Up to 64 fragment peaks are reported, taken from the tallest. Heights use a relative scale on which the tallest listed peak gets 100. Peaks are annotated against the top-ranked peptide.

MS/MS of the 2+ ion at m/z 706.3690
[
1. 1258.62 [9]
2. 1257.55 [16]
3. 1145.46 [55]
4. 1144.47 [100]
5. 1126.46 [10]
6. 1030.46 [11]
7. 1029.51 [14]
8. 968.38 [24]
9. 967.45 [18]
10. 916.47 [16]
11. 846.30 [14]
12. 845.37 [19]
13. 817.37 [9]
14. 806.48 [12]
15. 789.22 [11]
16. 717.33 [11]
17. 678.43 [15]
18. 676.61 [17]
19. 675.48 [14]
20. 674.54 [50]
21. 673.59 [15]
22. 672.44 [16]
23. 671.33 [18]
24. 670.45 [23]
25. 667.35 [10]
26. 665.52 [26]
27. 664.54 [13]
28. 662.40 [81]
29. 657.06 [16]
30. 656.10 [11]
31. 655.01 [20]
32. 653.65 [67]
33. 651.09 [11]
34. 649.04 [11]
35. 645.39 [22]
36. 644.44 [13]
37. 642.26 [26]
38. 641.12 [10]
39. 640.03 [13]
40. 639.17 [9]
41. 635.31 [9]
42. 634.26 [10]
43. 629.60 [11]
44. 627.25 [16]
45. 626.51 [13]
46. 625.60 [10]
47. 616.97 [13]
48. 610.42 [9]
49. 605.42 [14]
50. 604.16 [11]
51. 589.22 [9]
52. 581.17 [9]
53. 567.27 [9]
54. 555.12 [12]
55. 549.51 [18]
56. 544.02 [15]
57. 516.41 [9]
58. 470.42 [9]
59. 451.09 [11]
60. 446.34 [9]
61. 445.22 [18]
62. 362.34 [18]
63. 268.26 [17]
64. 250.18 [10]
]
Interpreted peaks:
1144.47,b10
1145.46,b10 isotope
845.37,b7
967.45,y9
445.22,b3
268.26,y2
1257.55,b11
916.47,b8
1029.51,b9
806.48,y7-NH3
1030.46,b9 isotope
717.33,b6
1126.46,b10-H2O
250.18,y2-H2O
589.22,b5
817.37,a7
1258.62,b11 isotope
567.27,y5
Sequence: R[Label:13C(6)15N(4)]YDGSQQALDLK[Label:13C(6)15N(2)]
Chance of being right: 99%
Modifications: a heavy SILAC label on R1 and a heavy SILAC label on K12
Formula: C47[13C]12H96N12[15N]6O21
Precursor error: +0.9 ppm
Intensity explained: 31%
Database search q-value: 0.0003
Protein: Nuclear RNA export factor 1 (NXF1, Q9UBU9)
Residues: 219-230
Taxon: Homo sapiens
Residues the ladder does not order: R1-D3, G4-S5

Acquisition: Source species: Homo sapiens. SILAC-labelled (light/medium/heavy) RPE-1 cells lysed in NP40 buffer; GFP nanotrap immunoisolation; pooled beads eluted in LDS buffer; SDS-PAGE separation; LC-MS/MS on LTQ Orbitrap Velos. The protease used was trypsin. Instrument and fragmentation method: LTQ Orbitrap Velos, CID. Low-resolution MS/MS; allow 0.5 m/z on fragment masses.